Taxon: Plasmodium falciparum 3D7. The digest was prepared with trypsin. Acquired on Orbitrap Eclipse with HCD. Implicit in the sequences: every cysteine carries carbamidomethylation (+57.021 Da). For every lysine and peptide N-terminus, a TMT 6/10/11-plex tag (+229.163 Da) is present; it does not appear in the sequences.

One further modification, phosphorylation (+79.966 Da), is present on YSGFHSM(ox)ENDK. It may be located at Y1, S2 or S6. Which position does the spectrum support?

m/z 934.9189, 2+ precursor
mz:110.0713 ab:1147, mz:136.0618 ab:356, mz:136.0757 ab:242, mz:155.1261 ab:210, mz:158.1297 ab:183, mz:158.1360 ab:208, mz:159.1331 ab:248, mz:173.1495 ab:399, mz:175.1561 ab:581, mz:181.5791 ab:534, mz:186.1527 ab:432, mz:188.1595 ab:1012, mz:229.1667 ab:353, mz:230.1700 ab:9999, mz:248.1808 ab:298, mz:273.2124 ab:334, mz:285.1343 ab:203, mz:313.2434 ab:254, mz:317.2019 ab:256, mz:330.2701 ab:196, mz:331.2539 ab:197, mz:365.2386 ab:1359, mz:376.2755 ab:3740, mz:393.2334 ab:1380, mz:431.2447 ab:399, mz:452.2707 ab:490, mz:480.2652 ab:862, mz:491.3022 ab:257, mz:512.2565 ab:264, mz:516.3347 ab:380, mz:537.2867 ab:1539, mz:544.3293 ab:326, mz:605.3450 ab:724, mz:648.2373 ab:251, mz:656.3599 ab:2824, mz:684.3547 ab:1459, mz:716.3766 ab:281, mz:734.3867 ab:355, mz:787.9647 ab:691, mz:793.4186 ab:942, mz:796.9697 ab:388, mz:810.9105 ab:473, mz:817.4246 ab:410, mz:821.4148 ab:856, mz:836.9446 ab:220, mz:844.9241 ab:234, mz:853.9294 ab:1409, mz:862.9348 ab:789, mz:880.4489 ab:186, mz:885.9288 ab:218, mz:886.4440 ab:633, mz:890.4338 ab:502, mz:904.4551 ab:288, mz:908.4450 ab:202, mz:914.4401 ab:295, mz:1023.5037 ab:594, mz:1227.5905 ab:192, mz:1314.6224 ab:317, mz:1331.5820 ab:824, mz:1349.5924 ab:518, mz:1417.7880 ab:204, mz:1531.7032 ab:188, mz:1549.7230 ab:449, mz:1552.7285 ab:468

The ions b2 at 480.2652, b3 at 537.2867 and b4 at 684.3547 fit S6 and not S2. What is seen for b1 at 393.2334, b3 at 537.2867 and b4 at 684.3547 fits S6 and does not fit Y1. The modification is assigned to S6: YSGFHS(ph)M(ox)ENDK.

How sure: almost certain, 99%
Ions assigned: 230.1700: intact tag | 376.2755: y1 | 656.3599: a4 | 537.2867: b3 | 684.3547: b4 | 393.2334: b1 | 365.2386: a1 | 110.0713: Imm-H | 793.4186: a5 | 480.2652: b2 | 821.4148: b5 | 605.3450: y3 | 890.4338: b6-H3PO4 | 452.2707: a2 | 817.4246: y5-CH4SO | 734.3867: y4 | 716.3766: y4-H2O | 491.3022: y2 | 136.0757: Imm-Y | 885.9288: precursor-H3PO4 2+